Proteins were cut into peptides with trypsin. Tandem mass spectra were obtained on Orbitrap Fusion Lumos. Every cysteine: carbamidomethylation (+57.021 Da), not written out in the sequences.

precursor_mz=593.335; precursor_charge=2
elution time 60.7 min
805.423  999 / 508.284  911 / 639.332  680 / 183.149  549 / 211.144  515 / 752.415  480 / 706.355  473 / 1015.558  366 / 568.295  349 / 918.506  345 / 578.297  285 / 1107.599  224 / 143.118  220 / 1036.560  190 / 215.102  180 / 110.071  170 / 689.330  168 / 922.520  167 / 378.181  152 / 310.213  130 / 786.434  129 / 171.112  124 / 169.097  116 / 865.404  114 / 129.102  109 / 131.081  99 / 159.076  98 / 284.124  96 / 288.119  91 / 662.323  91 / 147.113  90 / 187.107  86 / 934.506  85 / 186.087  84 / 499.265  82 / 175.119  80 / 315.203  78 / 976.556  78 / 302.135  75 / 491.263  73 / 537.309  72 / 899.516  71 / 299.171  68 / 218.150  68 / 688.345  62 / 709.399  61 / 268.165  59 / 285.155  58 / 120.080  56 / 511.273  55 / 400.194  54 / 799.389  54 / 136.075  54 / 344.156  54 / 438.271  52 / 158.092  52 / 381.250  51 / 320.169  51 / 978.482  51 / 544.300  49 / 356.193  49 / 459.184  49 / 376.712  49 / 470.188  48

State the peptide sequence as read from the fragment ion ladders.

From precursor m/z 593.335 and charge 2+, the neutral mass comes to 1184.655 Da.

y-ion ladder, read starting at the C-terminus, from H2O plus a proton (19.018):
y1 147.113: +128.095 = K
y2 218.150: +71.037 = A
y3 378.181: +160.031 = C(+57.02)
y4 491.263: +113.082 = L/I
y5 578.297: +87.034 = S
y6 706.355: +128.058 = Q
y7 805.423: +99.068 = V
y8 918.506: +113.083 = L/I
y9 1015.558: +97.052 = P
Mass difference, last y ion to MH+: 170.10 = perhaps A + V, or G + L/I (order unknown)

b ladder (N-terminus first), start = proton (1.007):
b2 171.112: +170.105 = perhaps A + V, or G + L/I (order unknown)
b3 268.165: +97.053 = P
b4 381.250: +113.085 = L/I

That gives [170.105]PLVQSLCAK; these steps do not settle the rest. Mass does not tell L from I, so L stands for either.

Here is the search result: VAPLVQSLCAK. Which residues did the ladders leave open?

- VA: calculated 170.106, observed 170.105
The whole peptide comes to 1184.659 Da, against 1184.655 measured.

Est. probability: 0.99
Assignments: y7 at 805.423, y9^2 at 508.284, internal PL-CO at 183.149, internal PL at 211.144, y6 at 706.355, y9 at 1015.558, y8 at 918.506, y5 at 578.297, a2 at 143.118, y6-NH3 at 689.330, y3 at 378.181, internal PLV at 310.213, b2 at 171.112, internal AP at 169.097, y1-H2O at 129.102, y1 at 147.113, y4 at 491.263, y2 at 218.150, y6-H2O at 688.345, b3 at 268.165, internal PLVQ at 438.271, b4 at 381.250
Probably mixed in: VDSANALANGLIAGGHAAR (3+), giving y1 at 175.119, b2 at 215.102, b3 at 302.135, y5 at 511.273, y6 at 568.295, y7 at 639.332, y8 at 752.415, y10 at 922.520, y11 at 1036.560, y12 at 1107.599